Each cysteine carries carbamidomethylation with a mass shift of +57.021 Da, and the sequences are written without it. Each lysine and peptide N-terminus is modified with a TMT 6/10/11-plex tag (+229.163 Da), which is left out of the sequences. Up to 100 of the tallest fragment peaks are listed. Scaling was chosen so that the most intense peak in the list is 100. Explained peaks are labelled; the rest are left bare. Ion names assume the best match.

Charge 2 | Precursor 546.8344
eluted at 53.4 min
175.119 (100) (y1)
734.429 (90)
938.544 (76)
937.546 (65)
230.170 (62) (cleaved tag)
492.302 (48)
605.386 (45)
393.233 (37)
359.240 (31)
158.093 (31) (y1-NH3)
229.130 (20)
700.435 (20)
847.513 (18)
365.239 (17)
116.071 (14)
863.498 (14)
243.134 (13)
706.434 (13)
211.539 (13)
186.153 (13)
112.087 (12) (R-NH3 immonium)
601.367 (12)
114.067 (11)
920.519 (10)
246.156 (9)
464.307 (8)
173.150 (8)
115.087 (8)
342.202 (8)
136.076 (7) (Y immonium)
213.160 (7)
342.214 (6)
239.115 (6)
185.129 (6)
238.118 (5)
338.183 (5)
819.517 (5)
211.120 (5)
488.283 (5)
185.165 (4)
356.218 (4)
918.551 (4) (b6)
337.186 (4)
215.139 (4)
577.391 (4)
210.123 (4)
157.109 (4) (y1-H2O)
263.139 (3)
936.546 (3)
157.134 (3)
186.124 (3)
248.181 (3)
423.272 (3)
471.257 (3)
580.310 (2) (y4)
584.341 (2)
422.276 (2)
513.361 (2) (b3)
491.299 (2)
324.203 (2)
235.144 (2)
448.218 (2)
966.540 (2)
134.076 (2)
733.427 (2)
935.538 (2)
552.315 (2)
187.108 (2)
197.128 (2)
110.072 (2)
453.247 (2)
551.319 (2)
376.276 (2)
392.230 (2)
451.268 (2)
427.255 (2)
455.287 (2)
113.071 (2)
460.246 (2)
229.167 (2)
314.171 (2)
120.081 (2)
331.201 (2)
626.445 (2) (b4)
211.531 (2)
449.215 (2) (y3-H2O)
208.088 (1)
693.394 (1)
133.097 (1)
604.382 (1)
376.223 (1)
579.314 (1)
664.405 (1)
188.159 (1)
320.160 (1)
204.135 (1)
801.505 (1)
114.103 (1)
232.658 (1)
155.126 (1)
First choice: LIGLYER
Probability: 0.80
Alternatives: anything else (confidence 0.20)

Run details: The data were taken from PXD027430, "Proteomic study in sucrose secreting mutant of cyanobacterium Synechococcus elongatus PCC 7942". The biological source of the sample is Synechococcus elongatus PCC 7942 = FACHB-805. Sample conditions: strain: PCC 7942. Proteins were cut into peptides with trypsin. Analysis was carried out on Q Exactive HF.